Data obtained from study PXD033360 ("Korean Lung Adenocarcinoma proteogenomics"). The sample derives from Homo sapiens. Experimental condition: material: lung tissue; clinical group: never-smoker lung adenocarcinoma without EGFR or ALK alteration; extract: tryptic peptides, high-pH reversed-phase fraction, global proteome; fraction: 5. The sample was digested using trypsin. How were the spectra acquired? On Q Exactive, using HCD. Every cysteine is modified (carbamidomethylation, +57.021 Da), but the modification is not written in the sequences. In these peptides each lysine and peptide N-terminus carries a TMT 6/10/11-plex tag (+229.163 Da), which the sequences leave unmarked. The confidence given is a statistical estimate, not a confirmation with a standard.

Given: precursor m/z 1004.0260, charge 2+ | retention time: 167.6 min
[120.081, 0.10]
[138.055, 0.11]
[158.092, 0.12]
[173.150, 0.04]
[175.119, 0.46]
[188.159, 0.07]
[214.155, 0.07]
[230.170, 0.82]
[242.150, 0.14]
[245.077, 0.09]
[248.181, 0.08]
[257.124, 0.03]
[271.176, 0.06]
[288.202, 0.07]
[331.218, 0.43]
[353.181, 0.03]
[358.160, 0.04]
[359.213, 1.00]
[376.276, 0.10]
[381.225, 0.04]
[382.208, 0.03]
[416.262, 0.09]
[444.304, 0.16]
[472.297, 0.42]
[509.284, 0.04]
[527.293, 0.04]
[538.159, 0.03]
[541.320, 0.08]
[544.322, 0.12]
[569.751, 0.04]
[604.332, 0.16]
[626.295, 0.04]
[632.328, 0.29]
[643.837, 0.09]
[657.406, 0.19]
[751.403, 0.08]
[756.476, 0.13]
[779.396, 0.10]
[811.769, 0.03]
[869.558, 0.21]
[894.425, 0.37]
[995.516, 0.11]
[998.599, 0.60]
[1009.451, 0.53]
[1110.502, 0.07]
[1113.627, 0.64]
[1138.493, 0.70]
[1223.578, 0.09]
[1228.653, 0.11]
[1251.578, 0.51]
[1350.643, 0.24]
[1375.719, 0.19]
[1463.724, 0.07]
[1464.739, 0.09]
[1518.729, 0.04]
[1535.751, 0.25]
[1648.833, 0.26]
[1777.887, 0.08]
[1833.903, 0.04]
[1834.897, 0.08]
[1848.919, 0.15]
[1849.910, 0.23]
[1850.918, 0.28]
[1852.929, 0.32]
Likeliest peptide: ELCFDDELVLQQLR
Confidence: 99%
Modified residues: only the fixed ones | Molecular formula: C85[13C]4H144N21[15N]O28S | Mass error: +1.4 ppm | Intensity explained: 84% | Backbone bonds with an ion: 13 of 13 | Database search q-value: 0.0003 | Source protein: Unconventional myosin-IXb (MYO9B, Q13459) | Location: 861-874
Identified fragments: y1 = 175.119 | y2 = 288.202 | y3 = 416.262 | y4 = 544.322 | y5 = 657.406 | y6 = 756.476 | y7 = 869.558 | y8 = 998.599 | y9 = 1113.627 | y10 = 1228.653 | y11 = 1375.719 | y12 = 1535.751 | y13 = 1648.833 | b1 = 359.213 | b2 = 472.297 | b3 = 632.328 | b4 = 779.396 | b5 = 894.425 | b6 = 1009.451 | b7 = 1138.493 | b8 = 1251.578 | b9 = 1350.643 | b10 = 1463.724 | y1-17 = 158.092 | y2-17 = 271.176 | y4-17 = 527.293 | y12-17 = 1518.729 | a1 = 331.218 | a2 = 444.304 | a3 = 604.332 | a4 = 751.403 | a7 = 1110.502 | a8 = 1223.578 | p-17^2 = 995.516 | internal LQ-28 = 214.155 | internal LQ = 242.150 | internal DE = 245.077 | internal QQ = 257.124 | internal DEL = 358.160 | internal CFDD = 538.159 | Imm-F = 120.081 | whole tag = 230.170 | b10 M+1 = 1464.739